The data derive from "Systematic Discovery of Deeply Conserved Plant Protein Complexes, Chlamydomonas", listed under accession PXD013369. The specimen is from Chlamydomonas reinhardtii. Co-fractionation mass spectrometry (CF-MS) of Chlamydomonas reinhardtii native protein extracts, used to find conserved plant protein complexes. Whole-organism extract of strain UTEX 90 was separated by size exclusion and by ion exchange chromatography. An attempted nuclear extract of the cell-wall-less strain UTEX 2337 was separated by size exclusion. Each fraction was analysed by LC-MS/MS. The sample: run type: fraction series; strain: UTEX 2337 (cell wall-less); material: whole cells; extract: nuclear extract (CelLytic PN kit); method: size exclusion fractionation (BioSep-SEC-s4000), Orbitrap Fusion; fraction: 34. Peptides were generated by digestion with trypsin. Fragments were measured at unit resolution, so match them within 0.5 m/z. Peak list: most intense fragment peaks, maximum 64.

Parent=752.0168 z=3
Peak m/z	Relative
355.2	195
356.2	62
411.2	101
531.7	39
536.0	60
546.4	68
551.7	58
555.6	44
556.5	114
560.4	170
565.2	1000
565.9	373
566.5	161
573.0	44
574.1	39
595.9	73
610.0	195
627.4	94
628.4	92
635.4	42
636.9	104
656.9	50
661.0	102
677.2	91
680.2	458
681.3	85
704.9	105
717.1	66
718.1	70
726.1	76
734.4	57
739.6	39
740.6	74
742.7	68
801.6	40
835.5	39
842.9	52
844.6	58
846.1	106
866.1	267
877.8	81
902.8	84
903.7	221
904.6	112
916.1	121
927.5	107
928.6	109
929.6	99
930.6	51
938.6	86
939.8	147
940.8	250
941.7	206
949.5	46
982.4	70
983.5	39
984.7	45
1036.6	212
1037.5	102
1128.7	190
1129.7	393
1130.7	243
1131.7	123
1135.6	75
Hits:
* AASGHGFEPQHVSNSLWAC(cam)AK, 0.99
Elemental formula: C98H144N30O30S | Error: -4.4 ppm | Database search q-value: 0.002 | Measured neutral mass: 2253.029 Da
Fragment assignments: y5+ (635.4), y7+ +SL (835.5), y8+ +N (949.5), y9+ +S (1036.6), y10+ +V (1135.6), y11++ +H (636.9), y16++ (916.1), y17++ +H (984.7), y19+++ +SG (704.9), b10+ (982.4), b11++ +H (560.4), b12++ +V (610.0), b17++ (903.7), b10+ iso1 (983.5), y9+ iso1 (1037.5)